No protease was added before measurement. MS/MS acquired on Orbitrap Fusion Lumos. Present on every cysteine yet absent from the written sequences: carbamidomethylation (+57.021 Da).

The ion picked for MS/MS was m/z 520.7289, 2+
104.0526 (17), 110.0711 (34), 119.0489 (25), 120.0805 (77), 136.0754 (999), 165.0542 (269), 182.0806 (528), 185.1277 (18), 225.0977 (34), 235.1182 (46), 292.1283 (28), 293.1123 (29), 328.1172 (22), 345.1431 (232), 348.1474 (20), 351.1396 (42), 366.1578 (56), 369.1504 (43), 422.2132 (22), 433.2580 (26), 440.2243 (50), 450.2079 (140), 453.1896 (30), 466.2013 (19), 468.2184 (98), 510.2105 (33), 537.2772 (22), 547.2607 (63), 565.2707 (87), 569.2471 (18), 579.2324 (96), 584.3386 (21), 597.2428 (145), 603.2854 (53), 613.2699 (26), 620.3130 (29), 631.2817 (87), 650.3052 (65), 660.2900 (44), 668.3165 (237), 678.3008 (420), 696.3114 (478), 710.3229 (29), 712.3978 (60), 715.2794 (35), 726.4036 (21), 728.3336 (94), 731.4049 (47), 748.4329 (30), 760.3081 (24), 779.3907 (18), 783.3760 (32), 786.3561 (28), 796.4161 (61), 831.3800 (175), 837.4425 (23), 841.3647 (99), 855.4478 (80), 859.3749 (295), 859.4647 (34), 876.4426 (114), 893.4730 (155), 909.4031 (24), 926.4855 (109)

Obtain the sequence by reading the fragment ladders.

Taking the precursor at m/z 520.7289 with its charge of 2+, we get a neutral mass of 1039.443 Da.

y ladder, read from the C-terminal end, beginning with water plus a proton (19.018):
y1 182.0806: +163.0628 = Y
y2 345.1431: +163.0625 = Y
y ion 909.4031: +564.2600 = a gap, left open
MH+ - last y ion: 131.05 = M

b ladder (N-terminus first), start = proton (1.007):
b ion 366.1578: +365.1505 = a gap, left open
b ion 453.1896: +87.0318 = S
b ion 510.2105: +57.0209 = G
b ion 597.2428: +87.0323 = S
b ion 696.3114: +99.0686 = V
b ion 859.3749: +163.0635 = Y
MH+ less water exceeds the last b ion by 163.07, corresponding to Y

The complement of y 909.4031 lies 234.10 from b 366.1578: possibly A + Y, or F + S, or H + P

So far the sequence reads M<234.10>SGSVYY, with masses in place of the unread parts.

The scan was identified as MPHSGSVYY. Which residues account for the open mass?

234.10: PH, 234.112 by calculation
Whole peptide: calculated 1039.443 Da, measured 1039.443.

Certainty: 99%
Labelled peaks:
136.08	immonium Y
182.08	y1
696.31	b7
678.30	b7-H2O
859.37	b8
668.32	a7
345.14	y2
831.38	a8
597.24	b6
841.36	b8-H2O
579.23	b6-H2O
565.27	PHSGSV internal
366.16	b3
235.12	PH internal
369.15	HSGS internal
225.10	HS internal
110.07	immonium H
510.21	b5
453.19	b4
909.40	y8
348.15	b3-H2O
466.20	PHSGS internal
569.25	a6
104.05	immonium M
Probable second peptide in the scan: FPSKTVAQY, charge 2, m/z 520.77; its peaks: b7 731.40, y7 796.42, b8 859.46, y8 893.47